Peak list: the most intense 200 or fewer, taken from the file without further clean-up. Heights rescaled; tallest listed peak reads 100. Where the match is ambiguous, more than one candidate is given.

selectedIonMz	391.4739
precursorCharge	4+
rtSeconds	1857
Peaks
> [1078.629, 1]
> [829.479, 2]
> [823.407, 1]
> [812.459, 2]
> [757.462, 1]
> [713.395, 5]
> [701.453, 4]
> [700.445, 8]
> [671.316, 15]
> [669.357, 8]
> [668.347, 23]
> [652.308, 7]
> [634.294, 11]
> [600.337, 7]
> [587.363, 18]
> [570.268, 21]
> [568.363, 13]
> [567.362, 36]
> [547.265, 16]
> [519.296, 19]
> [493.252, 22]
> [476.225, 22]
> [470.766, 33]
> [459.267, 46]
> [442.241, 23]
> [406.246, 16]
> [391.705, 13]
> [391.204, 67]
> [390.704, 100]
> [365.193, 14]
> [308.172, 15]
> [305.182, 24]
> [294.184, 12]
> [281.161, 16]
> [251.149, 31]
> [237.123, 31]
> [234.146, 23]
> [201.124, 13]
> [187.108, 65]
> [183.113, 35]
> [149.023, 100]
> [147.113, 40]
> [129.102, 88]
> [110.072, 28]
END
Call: LHNQLQELKGNIR
Confidence in the match: 99%
Mods: none | Formula: C67H115N23O20 | Explained intensity: 26% | Bonds covered: 7 of 12 | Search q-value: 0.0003 | Order not shown by the fragments: L1-H2, L5-Q6, G10-R13
Peaks accounted for: imm H = 110.072, b(2) = 251.149, y(5)^2 = 294.184, b(3) = 365.193, y(7)-H2O^2 = 406.246, y(4)-NH3 = 442.241, y(4) = 459.267, y(8)-NH3^2 = 470.766, b(4)-NH3 = 476.225, b(4) = 493.252, y(5) = 587.363, y(6) = 700.445, y(6)+i = 701.453, y(7)-NH3 = 812.459, y(7) = 829.479

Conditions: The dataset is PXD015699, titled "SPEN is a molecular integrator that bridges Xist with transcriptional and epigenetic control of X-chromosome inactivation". Material from Mus musculus was analysed. Conditions of this sample: material: nuclear extract; extract: GFP-trap immunoprecipitate. Enzymatic digestion was performed using trypsin. Fragmentation: HCD; instrument: Q Exactive HF-X.